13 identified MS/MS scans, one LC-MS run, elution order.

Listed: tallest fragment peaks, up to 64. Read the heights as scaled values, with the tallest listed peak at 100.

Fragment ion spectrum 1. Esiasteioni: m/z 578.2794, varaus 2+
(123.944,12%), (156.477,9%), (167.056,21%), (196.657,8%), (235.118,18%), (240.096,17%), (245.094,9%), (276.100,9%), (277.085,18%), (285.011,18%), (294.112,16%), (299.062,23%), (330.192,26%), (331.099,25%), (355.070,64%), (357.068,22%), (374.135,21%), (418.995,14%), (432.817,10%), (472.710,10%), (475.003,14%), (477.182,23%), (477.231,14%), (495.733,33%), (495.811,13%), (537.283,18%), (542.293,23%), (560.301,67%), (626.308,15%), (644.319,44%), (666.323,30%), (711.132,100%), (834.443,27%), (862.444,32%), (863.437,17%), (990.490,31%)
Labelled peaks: {"294.112": "y2", "537.283": "b5", "666.323": "b6", "862.444": "b8", "276.100": "y2-H2O", "277.085": "y2-NH3"}
Top candidate: RPAPDEPVQM[Oxidation]
Probability: 90%
Modifications: oxidation on M10 | Mass error: +4.5 ppm | Matched intensity: 14% | Protein match: RE1-silencing transcription factor (REST, Q13127) | Taxon: Homo sapiens | Residues whose order the peaks leave open: R1-D5, P7-V8, Q9-M10

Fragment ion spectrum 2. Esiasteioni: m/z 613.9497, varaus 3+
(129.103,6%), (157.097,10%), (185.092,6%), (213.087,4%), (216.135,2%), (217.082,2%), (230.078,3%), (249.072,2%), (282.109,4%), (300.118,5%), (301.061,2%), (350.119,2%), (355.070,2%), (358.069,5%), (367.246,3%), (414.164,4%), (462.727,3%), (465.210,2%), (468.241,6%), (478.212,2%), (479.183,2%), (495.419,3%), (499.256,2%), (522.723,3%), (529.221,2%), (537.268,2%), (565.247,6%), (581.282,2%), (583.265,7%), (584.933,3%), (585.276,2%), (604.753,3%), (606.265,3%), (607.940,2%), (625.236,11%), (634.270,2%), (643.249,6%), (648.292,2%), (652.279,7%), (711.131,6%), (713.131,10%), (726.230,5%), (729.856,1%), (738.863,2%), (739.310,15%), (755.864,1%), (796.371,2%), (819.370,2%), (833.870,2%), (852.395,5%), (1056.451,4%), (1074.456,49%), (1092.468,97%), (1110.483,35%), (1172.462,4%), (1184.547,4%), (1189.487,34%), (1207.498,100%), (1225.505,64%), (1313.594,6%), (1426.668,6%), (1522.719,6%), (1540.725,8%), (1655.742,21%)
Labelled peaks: {"249.072": "y2", "350.119": "y3", "478.212": "y4", "565.247": "y5", "652.279": "y6", "739.310": "y7", "852.395": "y8", "1056.451": "y10", "1184.547": "y11", "1313.594": "y12", "1426.668": "y13", "1540.725": "y14", "1655.742": "y15", "584.933": "y16+++", "185.092": "b2", "300.118": "b3", "414.164": "b4", "634.270": "y6-H2O", "648.292": "y12-H2O++", "1522.719": "y14-H2O", "819.370": "y15-H2O++", "282.109": "b3-H2O", "157.097": "a2", "607.940": "prec-H2O+++"}
Top candidate: SPDNIEKGM[Oxidation]ISSSKTDD
Probability: 99%
Modifications: oxidation on M9 | Mass error: +3.7 ppm | Matched intensity: 21% | Protein match: Next to BRCA1 gene 1 protein (NBR1, Q14596) | Taxon: Homo sapiens | Residues whose order the peaks leave open: G8-M9

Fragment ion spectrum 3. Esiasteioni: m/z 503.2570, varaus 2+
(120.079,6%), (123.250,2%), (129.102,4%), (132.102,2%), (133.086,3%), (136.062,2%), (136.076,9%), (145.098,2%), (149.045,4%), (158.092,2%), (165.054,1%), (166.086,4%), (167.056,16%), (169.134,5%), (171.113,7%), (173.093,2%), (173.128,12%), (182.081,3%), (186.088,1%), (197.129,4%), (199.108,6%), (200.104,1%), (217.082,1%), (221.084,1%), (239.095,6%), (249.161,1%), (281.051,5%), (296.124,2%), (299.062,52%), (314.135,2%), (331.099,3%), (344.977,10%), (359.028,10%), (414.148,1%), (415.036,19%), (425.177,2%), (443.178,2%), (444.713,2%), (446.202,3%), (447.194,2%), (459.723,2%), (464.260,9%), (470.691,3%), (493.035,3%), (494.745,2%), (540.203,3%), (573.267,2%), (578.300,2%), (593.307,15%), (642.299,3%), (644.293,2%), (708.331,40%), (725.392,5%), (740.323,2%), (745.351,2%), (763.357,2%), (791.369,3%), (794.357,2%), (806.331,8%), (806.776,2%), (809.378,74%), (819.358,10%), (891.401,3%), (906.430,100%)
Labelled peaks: {"166.086": "y1", "464.260": "y4", "593.307": "y5", "708.331": "y6", "809.378": "y7", "906.430": "y8", "197.129": "b2", "791.369": "y7-H2O", "444.713": "y8-H2O++", "169.134": "a2", "494.745": "prec-NH3++", "171.113": "internal PT-CO", "199.108": "internal PT", "217.082": "internal TD", "296.124": "internal PTD-H2O", "314.135": "internal PTD", "443.178": "internal PTDE", "120.079": "imm(F)"}
Top candidate: VPTDEARAF
Probability: 99%
Modifications: none | Mass error: +6.7 ppm | Matched intensity: 55% | Residues whose order the peaks leave open: A6-A8

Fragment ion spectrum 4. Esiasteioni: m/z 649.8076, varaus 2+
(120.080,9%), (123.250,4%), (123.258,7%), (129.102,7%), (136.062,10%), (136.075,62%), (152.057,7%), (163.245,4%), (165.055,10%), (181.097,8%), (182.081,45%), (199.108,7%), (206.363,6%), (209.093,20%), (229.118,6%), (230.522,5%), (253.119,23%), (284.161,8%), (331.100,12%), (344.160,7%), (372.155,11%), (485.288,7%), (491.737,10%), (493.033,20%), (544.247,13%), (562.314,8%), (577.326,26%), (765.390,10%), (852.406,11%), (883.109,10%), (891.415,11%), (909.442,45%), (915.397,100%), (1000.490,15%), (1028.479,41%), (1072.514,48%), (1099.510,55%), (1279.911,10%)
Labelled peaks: {"182.081": "y1", "253.119": "y2", "765.390": "y6", "909.442": "y8", "1072.514": "y9", "209.093": "b2-H2O", "372.155": "b3-H2O", "915.397": "b8-H2O", "1028.479": "b9-H2O", "1099.510": "b10-H2O", "199.108": "a2", "229.118": "internal DI", "136.075": "imm(Y)"}
Top candidate: EPYGSQRDIAY
Probability: 99%
Modifications: none | Mass error: +5.2 ppm | Matched intensity: 66% | Protein match: Mediator of RNA polymerase II transcription subunit 13 (MED13, Q9UHV7) | Taxon: Homo sapiens | Residues whose order the peaks leave open: E1-P2, G4-S5, Q6-I9

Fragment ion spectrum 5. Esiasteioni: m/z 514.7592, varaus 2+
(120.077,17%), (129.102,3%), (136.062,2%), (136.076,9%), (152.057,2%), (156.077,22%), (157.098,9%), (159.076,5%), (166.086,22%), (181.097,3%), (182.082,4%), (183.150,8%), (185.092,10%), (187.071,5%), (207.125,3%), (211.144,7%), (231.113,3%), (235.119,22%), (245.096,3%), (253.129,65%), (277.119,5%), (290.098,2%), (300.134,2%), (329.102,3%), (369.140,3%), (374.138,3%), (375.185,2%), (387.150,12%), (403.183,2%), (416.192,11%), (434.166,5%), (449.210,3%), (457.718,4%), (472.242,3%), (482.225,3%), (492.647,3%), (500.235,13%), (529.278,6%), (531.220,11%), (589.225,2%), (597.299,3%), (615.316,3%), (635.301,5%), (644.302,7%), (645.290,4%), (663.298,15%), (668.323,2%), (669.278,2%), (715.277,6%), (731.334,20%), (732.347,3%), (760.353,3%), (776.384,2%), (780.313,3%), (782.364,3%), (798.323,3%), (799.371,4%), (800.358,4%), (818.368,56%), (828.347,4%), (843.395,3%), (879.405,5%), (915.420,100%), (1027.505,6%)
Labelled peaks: {"156.077": "y1", "253.129": "y2", "416.192": "y3", "529.278": "y4", "644.302": "y5", "731.334": "y6", "818.368": "y7", "915.420": "y8", "211.144": "b2", "500.235": "b5", "776.384": "b7", "235.119": "y2-H2O", "800.358": "y7-H2O", "449.210": "y8-H2O++", "482.225": "b5-H2O", "183.150": "a2", "472.242": "a5", "157.098": "internal PS-CO", "185.092": "internal PS", "290.098": "internal SSD", "387.150": "internal PSSD", "403.183": "internal SSDI", "663.298": "internal PSSDIY", "136.076": "imm(Y)"}
Top candidate: IPSSDIYPH
Probability: 99%
Modifications: none | Mass error: +6.2 ppm | Matched intensity: 69% | Protein match: Phospholipase A-2-activating protein (PLAA, Q9Y263) | Taxon: Homo sapiens | Residues whose order the peaks leave open: none

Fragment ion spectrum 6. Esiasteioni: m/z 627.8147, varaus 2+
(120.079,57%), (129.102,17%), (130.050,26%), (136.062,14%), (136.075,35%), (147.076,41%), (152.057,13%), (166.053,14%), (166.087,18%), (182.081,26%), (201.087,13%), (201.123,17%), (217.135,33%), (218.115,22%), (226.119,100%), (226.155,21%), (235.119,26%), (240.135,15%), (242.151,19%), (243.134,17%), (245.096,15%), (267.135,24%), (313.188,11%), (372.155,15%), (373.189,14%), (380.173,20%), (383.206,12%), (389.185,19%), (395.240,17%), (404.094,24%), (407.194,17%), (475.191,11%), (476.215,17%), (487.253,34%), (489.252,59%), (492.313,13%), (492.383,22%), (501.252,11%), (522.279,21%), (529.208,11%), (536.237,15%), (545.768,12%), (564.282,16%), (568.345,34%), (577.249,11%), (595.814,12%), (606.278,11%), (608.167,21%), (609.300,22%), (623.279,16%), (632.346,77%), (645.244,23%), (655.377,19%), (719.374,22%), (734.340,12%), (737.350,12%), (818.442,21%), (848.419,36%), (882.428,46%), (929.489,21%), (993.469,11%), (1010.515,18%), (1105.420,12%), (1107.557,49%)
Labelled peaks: {"407.194": "y3", "632.346": "y5", "719.374": "y6", "882.428": "y7", "1010.515": "y8", "1107.557": "y9", "373.189": "b3", "623.279": "b5", "848.419": "b7", "242.151": "y2-H2O", "243.134": "y2-NH3", "389.185": "y3-H2O", "568.345": "y5-CH4SO", "655.377": "y6-CH4SO", "818.442": "y7-CH4SO", "993.469": "y8-NH3", "545.768": "y9-NH3++", "217.135": "a2", "595.814": "prec-CH4SO++", "313.188": "internal SPK", "476.215": "internal PQYS", "120.079": "imm(F)", "136.075": "imm(Y)"}
Top candidate: FPQYSPKM[Oxidation]QL
Probability: 99%
Modifications: oxidation on M8 | Mass error: +2.7 ppm | Matched intensity: 41% | Protein match: DNA-dependent protein kinase catalytic subunit (PRKDC, P78527) | Taxon: Homo sapiens | Residues whose order the peaks leave open: P6-K7, M8-L10

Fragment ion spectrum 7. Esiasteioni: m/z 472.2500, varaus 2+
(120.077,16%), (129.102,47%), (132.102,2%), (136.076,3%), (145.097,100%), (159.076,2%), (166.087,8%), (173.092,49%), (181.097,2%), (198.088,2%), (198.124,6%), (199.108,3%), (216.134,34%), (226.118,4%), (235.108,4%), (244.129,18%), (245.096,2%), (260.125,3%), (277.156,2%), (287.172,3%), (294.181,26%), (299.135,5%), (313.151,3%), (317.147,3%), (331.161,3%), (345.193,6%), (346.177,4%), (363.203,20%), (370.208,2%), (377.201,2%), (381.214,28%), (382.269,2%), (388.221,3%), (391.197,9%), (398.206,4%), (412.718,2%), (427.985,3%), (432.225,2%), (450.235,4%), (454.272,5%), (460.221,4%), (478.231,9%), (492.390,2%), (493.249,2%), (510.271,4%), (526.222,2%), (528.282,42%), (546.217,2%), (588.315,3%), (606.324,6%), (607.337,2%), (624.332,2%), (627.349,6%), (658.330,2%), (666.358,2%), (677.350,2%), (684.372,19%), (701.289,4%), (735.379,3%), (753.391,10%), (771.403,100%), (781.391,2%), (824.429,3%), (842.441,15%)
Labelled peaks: {"166.087": "y1", "294.181": "y2", "381.214": "y3", "528.282": "y4", "627.349": "y5", "684.372": "y6", "771.403": "y7", "842.441": "y8", "173.092": "b2", "260.125": "b3", "317.147": "b4", "277.156": "y2-NH3", "363.203": "y3-H2O", "510.271": "y4-H2O", "666.358": "y6-H2O", "753.391": "y7-H2O", "377.201": "y7-H2O++", "824.429": "y8-H2O", "412.718": "y8-H2O++", "299.135": "b4-H2O", "398.206": "b5-H2O", "145.097": "a2", "159.076": "internal AS", "198.124": "internal SK-H2O", "216.134": "internal SK", "226.118": "internal SGV-H2O", "235.108": "internal FS", "244.129": "internal SGV", "391.197": "internal SGVF"}
Top candidate: TASGVFSKF
Probability: 99%
Modifications: none | Mass error: +4.6 ppm | Matched intensity: 76% | Protein match: DNA ligase 1 (LIG1, P18858) | Taxon: Homo sapiens | Residues whose order the peaks leave open: none

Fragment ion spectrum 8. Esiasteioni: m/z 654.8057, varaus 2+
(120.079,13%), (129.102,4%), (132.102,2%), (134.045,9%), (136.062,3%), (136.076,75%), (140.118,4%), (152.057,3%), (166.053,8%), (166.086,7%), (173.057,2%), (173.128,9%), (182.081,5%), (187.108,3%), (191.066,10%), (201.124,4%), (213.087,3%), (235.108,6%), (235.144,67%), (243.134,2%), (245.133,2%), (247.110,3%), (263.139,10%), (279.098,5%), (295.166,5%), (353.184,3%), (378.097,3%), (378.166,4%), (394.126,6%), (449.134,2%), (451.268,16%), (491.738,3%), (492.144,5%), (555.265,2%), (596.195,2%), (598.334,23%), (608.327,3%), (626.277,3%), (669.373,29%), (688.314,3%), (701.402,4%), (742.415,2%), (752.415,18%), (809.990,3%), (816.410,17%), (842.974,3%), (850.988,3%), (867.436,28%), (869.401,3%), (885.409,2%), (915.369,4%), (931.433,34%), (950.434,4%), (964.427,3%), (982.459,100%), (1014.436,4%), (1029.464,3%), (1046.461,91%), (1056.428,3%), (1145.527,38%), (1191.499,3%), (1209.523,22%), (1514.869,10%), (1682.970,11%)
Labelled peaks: {"132.102": "y1", "295.166": "y2", "451.268": "y3", "598.334": "y4", "669.373": "y5", "816.410": "y6", "931.433": "y7", "1046.461": "y8", "1209.523": "y9", "263.139": "b2", "378.166": "b3", "1014.436": "b8", "867.436": "y7-CH4SO", "982.459": "y8-CH4SO", "1145.527": "y9-CH4SO", "950.434": "b8-CH4SO", "235.144": "a2", "279.098": "internal YD", "378.097": "internal DDM[Oxidation]", "394.126": "internal YDD", "449.134": "internal DDM[Oxidation]A", "120.079": "imm(F)", "136.076": "imm(Y)"}
Top candidate: VYDDM[Oxidation]AFRYL
Probability: 99%
Modifications: oxidation on M5 | Mass error: +8.6 ppm | Matched intensity: 76% | Protein match: Putative lipid scramblase CLPTM1 (CLPTM1, O96005) | Taxon: Homo sapiens | Residues whose order the peaks leave open: none

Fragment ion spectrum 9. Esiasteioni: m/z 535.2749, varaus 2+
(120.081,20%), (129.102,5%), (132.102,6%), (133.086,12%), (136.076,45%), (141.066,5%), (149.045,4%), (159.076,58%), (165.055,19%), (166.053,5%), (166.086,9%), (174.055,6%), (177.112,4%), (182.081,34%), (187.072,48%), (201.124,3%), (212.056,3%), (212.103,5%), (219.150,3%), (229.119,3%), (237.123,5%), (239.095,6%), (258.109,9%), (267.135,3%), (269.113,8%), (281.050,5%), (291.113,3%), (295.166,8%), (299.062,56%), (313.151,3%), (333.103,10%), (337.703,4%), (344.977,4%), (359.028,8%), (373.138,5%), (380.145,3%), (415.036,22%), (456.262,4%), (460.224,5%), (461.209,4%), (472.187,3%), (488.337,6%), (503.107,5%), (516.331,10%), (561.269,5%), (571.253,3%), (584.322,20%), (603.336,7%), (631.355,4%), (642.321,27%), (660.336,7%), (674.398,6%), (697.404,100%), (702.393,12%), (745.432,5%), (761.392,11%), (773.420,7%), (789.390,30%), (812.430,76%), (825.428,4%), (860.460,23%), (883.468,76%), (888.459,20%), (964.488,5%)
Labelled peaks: {"182.081": "y1", "584.322": "y4", "697.404": "y5", "812.430": "y6", "883.468": "y7", "187.072": "b2", "258.109": "b3", "373.138": "b4", "642.321": "b6", "789.390": "b7", "888.459": "b8", "313.151": "b6-NH3++", "159.076": "a2", "761.392": "a7", "860.460": "a8", "201.124": "internal DI-CO", "229.119": "internal DI", "516.331": "internal IRFV", "120.081": "imm(F)", "136.076": "imm(Y)"}
Top candidate: DAADIRFVY
Probability: 99%
Modifications: none | Mass error: +10.5 ppm | Matched intensity: 66% | Protein match: Metalloproteinase inhibitor 1 (TIMP1, P01033) | Taxon: Homo sapiens | Residues whose order the peaks leave open: D1-A2

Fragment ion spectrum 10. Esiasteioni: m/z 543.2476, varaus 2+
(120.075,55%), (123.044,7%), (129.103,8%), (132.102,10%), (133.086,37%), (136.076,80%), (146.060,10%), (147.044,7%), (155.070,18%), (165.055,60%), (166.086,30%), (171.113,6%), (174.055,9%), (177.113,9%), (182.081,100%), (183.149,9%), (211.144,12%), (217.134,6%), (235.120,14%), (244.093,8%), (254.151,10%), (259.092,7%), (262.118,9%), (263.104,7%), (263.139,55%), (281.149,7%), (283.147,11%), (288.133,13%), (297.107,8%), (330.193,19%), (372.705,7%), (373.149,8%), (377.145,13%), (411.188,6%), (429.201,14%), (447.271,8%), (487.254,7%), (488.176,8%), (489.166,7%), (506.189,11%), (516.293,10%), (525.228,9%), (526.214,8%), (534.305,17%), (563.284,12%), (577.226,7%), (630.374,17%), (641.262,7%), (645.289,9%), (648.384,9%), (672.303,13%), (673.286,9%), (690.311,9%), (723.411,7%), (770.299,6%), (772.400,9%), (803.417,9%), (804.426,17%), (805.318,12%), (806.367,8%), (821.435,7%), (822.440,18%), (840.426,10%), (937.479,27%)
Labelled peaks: {"182.081": "y1", "297.107": "y2", "262.118": "b2", "377.145": "b3", "506.189": "b4", "577.226": "b5", "690.311": "b6", "488.176": "b4-H2O", "489.166": "b4-NH3", "672.303": "b6-H2O", "673.286": "b6-NH3", "429.201": "internal DEAL", "136.076": "imm(Y)"}
Top candidate: NFDEALVDY
Probability: 99%
Modifications: none | Mass error: +8.6 ppm | Matched intensity: 29% | Protein match: Heat shock 70 kDa protein 4L (HSPA4L, O95757) | Taxon: Homo sapiens | Residues whose order the peaks leave open: N1-F2

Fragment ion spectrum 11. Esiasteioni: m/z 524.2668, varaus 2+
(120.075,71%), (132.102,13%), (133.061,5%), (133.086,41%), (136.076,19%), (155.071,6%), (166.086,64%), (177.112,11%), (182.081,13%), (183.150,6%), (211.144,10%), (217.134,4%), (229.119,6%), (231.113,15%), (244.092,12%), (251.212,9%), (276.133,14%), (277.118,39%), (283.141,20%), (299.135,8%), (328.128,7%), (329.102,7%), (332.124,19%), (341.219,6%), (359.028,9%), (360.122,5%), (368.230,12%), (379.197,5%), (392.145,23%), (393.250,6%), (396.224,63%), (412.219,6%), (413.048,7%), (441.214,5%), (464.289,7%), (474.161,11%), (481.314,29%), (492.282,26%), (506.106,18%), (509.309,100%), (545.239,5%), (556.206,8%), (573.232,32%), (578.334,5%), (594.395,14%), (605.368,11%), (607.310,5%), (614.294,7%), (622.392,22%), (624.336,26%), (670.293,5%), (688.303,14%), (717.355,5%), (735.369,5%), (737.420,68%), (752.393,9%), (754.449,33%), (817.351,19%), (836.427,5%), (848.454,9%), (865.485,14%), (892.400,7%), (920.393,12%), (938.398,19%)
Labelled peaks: {"132.102": "y1", "836.427": "y7", "474.161": "b4", "573.232": "b5", "670.293": "b6", "817.351": "b7", "556.206": "b5-NH3", "299.135": "a3", "545.239": "a5"}
Top candidate: NPDM[Oxidation]VPFVL
Probability: 90%
Modifications: oxidation on M4 | Mass error: +8.0 ppm | Matched intensity: 10% | Protein match: SCY1-like protein 2 (SCYL2, Q6P3W7) | Taxon: Homo sapiens | Residues whose order the peaks leave open: N1-P2, D3-M4

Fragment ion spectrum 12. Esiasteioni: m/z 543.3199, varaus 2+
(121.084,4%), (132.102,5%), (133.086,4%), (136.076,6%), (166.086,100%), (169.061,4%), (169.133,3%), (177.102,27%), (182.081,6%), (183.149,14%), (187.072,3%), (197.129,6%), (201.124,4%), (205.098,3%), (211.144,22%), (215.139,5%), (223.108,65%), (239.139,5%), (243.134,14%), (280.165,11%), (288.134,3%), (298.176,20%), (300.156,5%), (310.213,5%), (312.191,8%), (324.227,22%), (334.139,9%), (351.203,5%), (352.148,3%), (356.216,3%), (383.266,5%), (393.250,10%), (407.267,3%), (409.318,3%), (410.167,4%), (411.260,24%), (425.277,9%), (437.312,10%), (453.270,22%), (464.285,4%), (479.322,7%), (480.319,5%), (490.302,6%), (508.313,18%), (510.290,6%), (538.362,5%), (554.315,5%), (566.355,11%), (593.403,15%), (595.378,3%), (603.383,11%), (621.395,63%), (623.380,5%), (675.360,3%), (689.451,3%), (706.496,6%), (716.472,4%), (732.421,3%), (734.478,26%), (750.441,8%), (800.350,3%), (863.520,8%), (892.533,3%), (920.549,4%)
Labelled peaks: {"166.086": "y1", "223.108": "y2", "352.148": "y3", "675.360": "y6", "211.144": "b2", "310.213": "b3", "411.260": "b4", "508.313": "b5", "621.395": "b6", "734.478": "b7", "863.520": "b8", "920.549": "b9", "205.098": "y2-H2O", "334.139": "y3-H2O", "393.250": "b4-H2O", "490.302": "b5-H2O", "603.383": "b6-H2O", "716.472": "b7-H2O", "183.149": "a2", "383.266": "a4", "480.319": "a5", "593.403": "a6", "169.061": "internal EG-H2O", "169.133": "internal PV-CO", "187.072": "internal EG", "197.129": "internal PV", "201.124": "internal VT", "215.139": "internal LE-CO", "243.134": "internal LE", "280.165": "internal PVT-H2O", "298.176": "internal PVT", "300.156": "internal LEG", "312.191": "internal TPI", "324.227": "internal PIL", "356.216": "internal ILE", "425.277": "internal TPIL", "453.270": "internal PILE", "510.290": "internal PILEG"}
Top candidate: LPVTPILEGF
Probability: 98%
Modifications: none | Mass error: +7.7 ppm | Matched intensity: 79% | Protein match: 26S proteasome non-ATPase regulatory subunit 2 (PSMD2, Q13200) | Taxon: Homo sapiens | Residues whose order the peaks leave open: L1-P2

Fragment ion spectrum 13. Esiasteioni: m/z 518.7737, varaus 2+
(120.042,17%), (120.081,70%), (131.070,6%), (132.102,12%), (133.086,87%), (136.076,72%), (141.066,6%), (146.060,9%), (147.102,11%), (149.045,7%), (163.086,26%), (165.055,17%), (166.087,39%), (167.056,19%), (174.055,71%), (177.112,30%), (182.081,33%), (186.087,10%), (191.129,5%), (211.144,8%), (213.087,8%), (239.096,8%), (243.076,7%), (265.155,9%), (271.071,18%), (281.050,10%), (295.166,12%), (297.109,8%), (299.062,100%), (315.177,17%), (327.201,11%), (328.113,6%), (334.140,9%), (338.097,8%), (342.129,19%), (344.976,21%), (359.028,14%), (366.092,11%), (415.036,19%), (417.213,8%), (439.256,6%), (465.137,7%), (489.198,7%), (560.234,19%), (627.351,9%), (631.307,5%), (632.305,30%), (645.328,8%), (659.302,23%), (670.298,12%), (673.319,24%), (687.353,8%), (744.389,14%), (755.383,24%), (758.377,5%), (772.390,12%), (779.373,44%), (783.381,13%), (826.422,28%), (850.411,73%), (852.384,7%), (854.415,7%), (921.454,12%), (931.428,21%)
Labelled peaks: {"166.087": "y1", "265.155": "y2", "211.144": "b2", "673.319": "b6", "772.390": "b7", "645.328": "a6", "744.389": "a7", "120.081": "imm(F)"}
Top candidate: LPEDFAVVF
Probability: 90%
Modifications: none | Mass error: +5.0 ppm | Matched intensity: 14% | Protein match: DnaJ homolog subfamily C member 13 (DNAJC13, O75165) | Taxon: Homo sapiens | Residues whose order the peaks leave open: L1-P2, E3-A6

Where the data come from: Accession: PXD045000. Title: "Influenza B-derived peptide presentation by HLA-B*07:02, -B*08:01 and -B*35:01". Sample species: Homo sapiens. The sample: strain: C1R.B*35:01; material: B-lymphoblastoid cells; genotype: transfected with HLA-B*35:01; treatment: uninfected; extract: HLA class I peptides immunopurified with W6/32 antibody; fraction: pool 2. No protease was added before measurement. These spectra were measured on Q Exactive.